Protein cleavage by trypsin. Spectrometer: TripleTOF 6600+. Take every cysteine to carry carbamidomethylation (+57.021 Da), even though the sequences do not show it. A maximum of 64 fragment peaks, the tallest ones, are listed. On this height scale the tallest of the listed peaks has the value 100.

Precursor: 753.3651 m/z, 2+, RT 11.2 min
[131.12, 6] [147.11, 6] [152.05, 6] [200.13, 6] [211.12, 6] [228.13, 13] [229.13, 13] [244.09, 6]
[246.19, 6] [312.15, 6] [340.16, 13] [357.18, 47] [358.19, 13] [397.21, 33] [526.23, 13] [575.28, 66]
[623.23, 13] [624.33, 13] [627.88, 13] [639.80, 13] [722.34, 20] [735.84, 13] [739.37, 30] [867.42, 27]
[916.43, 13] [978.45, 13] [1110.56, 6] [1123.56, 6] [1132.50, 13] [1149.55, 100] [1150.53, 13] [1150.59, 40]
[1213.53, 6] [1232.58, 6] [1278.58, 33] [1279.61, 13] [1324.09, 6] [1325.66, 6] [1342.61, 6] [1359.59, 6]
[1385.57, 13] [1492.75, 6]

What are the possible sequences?
LNEPGQQDNLYSK
Certainty: 99%

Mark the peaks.
147.11 → y1+
228.13 → b2+
340.16 → b3-NH3+
357.18 → b3+
397.21 → y3+
575.28 → y10++
624.33 → y5+
639.80 → y11++
722.34 → y6-NH3+
739.37 → y6+
867.42 → y7+
978.45 → y8-NH3+
1149.55 → y10+
1278.58 → y11+
1342.61 → b12-NH3+

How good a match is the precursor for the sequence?
Error in ppm: -0.1 (calculated m/z 753.3652).

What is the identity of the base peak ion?
The peak at m/z 1149.55 is y10+: the last 10 residues (PGQQDNLYSK), charge 1+.